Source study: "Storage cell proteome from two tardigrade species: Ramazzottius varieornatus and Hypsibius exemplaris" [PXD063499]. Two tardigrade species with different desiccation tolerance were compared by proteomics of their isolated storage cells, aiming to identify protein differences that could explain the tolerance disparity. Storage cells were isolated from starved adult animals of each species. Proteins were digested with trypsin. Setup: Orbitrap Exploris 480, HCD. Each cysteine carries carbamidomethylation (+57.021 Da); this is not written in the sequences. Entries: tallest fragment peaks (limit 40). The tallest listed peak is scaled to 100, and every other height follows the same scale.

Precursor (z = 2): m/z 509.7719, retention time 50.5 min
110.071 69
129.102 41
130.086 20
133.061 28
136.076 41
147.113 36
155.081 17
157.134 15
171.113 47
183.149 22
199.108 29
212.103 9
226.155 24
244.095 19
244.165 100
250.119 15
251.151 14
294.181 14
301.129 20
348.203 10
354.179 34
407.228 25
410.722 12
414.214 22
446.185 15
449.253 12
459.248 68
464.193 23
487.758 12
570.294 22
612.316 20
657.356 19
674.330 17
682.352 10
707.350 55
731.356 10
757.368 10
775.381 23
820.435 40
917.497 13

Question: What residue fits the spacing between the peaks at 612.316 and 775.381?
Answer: Observed difference: 163.065. Matching residue: tyrosine (Y). Residue mass: 163.063.

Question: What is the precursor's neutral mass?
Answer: 1017.529 Da; that is (m/z − 1.00728) times 2.

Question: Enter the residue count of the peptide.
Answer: It contains 8 residues.

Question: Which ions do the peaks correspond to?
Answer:
147.11 → y(1) +K
244.17 → y(2) +P
407.23 → y(3) +Y
570.29 → y(4) +Y
707.35 → y(5) +H
354.18 → y(5)²⁺
820.44 → y(6) +L
410.72 → y(6)²⁺
917.50 → y(7) +P
459.25 → y(7)²⁺
199.11 → b(2) +TP
449.25 → b(4) +LH
612.32 → b(5) +Y
775.38 → b(6) +Y
129.10 → y(1)-H2O
130.09 → y(1)-NH3
226.16 → y(2)-H2O
294.18 → b(3)-H2O
757.37 → b(6)-H2O
171.11 → a(2)
251.15 → internal LH
301.13 → internal HY
348.20 → internal PLH
414.21 → internal LHY
464.19 → internal HYY
674.33 → internal PLHYY
110.07 → immonium H
136.08 → immonium Y

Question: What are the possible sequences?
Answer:
- TPLHYYPK (confidence 0.99)